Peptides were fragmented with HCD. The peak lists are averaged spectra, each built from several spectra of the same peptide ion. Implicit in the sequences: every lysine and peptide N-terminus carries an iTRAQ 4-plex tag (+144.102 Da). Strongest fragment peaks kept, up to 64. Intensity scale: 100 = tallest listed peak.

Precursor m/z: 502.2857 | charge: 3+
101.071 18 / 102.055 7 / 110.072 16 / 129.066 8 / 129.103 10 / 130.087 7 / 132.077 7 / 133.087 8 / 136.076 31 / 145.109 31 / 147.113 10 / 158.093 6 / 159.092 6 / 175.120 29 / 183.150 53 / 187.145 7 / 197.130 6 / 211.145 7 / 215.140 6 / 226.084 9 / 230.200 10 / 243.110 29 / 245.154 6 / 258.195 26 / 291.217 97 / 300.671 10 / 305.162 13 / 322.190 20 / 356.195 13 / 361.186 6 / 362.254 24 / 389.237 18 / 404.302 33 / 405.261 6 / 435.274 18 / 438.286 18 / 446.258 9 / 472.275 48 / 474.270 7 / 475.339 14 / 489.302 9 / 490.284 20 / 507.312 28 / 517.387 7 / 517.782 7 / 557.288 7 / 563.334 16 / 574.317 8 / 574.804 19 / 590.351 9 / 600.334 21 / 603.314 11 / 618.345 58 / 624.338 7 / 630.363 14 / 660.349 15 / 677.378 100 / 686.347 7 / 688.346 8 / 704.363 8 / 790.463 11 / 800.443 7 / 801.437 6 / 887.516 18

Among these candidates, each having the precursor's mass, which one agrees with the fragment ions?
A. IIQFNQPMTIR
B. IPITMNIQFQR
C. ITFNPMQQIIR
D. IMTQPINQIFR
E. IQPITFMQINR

Answer: D
Matched b and y fragment ions: 4 for A, 3 for B, 3 for C, 12 for D and 3 for E.

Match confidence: confident
What each peak is: 175.120 -> y1, 322.190 -> y2, 435.274 -> y3, 563.334 -> y4, 677.378 -> y5, 790.463 -> y6, 887.516 -> y7, 624.338 -> y10^2, 258.195 -> b1, 389.237 -> b2, 490.284 -> b3, 618.345 -> b4, 158.093 -> y1-NH3, 305.162 -> y2-NH3, 660.349 -> y5-NH3, 472.275 -> b3-H2O, 600.334 -> b4-H2O, 230.200 -> a1, 590.351 -> a4, 183.150 -> int PI-CO, 211.145 -> int PI, 243.110 -> int NQ, 356.195 -> int INQ, 101.071 -> immonium Q, 145.109 -> whole tag